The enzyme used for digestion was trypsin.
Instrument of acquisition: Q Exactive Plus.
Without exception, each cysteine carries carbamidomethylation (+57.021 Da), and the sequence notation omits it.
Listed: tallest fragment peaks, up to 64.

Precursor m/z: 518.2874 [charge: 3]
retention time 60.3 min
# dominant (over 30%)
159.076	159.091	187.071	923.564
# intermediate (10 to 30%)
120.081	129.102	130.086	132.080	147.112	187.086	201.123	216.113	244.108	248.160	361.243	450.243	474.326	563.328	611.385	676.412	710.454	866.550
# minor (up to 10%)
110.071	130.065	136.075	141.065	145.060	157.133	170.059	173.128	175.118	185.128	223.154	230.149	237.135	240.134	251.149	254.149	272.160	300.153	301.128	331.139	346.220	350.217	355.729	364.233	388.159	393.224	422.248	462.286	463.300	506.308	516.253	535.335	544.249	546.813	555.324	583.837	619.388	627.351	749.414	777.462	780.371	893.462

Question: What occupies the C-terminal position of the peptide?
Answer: Lysine, written K.

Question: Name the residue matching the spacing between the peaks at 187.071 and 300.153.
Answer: Observed 113.082, residue mass 113.084, matched to leucine or isoleucine (L/I).

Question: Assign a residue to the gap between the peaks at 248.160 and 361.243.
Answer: Taking the difference yields 113.083, in agreement with leucine or isoleucine (L/I), residue mass 113.084.

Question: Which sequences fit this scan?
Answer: DAISGWGGVVHIITK
Est. probability: 99%
Other contenders: -

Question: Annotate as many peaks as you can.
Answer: y1 (147.112), y2 (248.160), y3 (361.243), y4 (474.326), y5 (611.385), y6 (710.454), y6++ (355.729), y8 (866.550), y9 (923.564), y9++ (462.286), y10++ (555.324), y11++ (583.837), y12++ (627.351), b2 (187.071), b3 (300.153), y1-H2O (129.102), y1-NH3 (130.086), y2-H2O (230.149), y10-NH3++ (546.813), a2 (159.076), a3 (272.160), int(SG) (145.060), int(AI-CO) (157.133), int(IS-CO) (173.128), int(AI) (185.128), int(IS) (201.123), int(GW-CO) (216.113), int(HI-CO) (223.154), int(VH) (237.135), int(GW) (244.108), int(HI) (251.149), int(GWG) (301.128), int(SGW) (331.139), int(VHI) (350.217), int(HII) (364.233), int(SGWG) (388.159), int(GVVH) (393.224), int(VHII) (463.300), imm H (110.071), imm W (159.091)

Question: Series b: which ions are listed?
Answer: b2 and b3.

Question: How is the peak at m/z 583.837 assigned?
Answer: mz=583.837; ion=y11++; description=the last 11 residues (GWGGVVHIITK), charge 2+